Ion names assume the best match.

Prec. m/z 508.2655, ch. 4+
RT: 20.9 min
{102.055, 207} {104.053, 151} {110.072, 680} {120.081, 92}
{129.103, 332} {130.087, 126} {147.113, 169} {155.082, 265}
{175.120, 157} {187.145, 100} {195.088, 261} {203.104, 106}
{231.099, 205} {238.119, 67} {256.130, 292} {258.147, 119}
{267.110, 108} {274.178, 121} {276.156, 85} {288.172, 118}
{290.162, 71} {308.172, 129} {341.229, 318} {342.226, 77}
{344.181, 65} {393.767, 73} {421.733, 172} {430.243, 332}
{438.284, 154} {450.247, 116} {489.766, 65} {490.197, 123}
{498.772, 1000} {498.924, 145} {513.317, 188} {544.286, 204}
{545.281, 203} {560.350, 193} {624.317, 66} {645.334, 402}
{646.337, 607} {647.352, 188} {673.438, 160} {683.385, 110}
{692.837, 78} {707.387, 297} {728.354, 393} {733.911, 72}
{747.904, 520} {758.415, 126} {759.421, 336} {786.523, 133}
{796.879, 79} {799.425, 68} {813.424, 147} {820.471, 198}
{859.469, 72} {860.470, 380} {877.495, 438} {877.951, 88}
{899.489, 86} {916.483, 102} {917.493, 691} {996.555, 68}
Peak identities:
147.113 y1+
276.156 y2+
203.104 y3++
692.837 y11++
728.354 y12++
796.879 y13++
341.229 b3+
438.284 b4+
288.172 b5++
683.385 b12++
747.904 b13++
813.424 b14++
877.951 b15++
129.103 y1-H2O+
130.087 y1-NH3+
258.147 y2-H2O+
102.055 immonium E
104.053 immonium M
110.072 immonium H
120.081 immonium F
Putative peptide: RAIPHAFRPTFAEMEEK
Assignment confidence: 99%
Alternative assignments: nothing close
Mods: none
Precursor mass error: +6.2 ppm
Bonds covered: 9 of 16
Order taken from the database: R1-I3, F7-A12
Probable co-eluting peptide: HGIFTLNGR (2+), giving y1+ 175.120, b2+ 195.088, b3+ 308.172, y6+ 707.387, y7+ 820.471, y8+ 877.495

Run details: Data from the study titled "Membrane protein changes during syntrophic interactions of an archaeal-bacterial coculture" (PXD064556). The study's record names Nitratidesulfovibrio vulgaris str. Hildenborough and Methanococcus maripaludis S2. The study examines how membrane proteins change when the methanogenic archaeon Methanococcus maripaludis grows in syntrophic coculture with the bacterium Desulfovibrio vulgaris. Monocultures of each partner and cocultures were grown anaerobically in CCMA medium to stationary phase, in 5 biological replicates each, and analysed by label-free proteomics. Recorded for this sample: material: whole cells; medium: CCMA medium, anaerobic, 37 °C; time: stationary phase. Cleaved with trypsin. These are HCD spectra acquired on Orbitrap Exploris 480.